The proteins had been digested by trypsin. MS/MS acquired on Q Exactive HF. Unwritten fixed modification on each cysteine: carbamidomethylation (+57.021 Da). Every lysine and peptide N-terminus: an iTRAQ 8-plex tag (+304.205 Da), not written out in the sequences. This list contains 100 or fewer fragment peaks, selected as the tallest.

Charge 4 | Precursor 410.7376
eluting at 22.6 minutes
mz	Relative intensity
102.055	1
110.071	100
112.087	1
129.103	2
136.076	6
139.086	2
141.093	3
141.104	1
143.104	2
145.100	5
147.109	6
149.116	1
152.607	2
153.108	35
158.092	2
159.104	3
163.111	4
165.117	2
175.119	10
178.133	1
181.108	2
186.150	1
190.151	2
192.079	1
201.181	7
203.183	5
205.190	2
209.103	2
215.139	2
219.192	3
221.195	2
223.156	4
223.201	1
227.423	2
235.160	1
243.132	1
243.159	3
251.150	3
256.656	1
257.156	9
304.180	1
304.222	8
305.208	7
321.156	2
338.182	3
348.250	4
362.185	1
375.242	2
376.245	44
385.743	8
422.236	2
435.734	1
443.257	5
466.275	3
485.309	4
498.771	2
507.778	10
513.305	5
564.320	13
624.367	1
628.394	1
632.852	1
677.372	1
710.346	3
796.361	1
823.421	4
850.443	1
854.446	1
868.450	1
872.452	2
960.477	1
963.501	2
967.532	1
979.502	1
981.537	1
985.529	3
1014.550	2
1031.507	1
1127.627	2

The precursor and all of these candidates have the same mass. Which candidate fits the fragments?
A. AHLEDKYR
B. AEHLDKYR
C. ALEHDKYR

Option A, AHLEDKYR.

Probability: 99%
Fragment ions: 110.071 is Imm-H; 376.245 is b1; 564.320 is y6^2; 507.778 is y5^2; 175.119 is y1; 257.156 is b2^2; 385.743 is y3^2; 136.076 is Imm-Y; 443.257 is y4^2; 513.305 is b2; 348.250 is a1; 485.309 is a2; 223.156 is int(HL-CO); 338.182 is y2; 251.150 is int(HL); 158.092 is y1-NH3; 422.236 is y7^3; 498.771 is y5-H2O^2; 215.139 is int(LE-CO); 321.156 is y2-NH3; 1014.550 is y5; 1127.627 is y6; 243.132 is int(LE); 112.087 is Imm-R-NH3; 435.734 is b5^2; 632.852 is y7^2; 102.055 is Imm-E; 677.372 is int(EDK)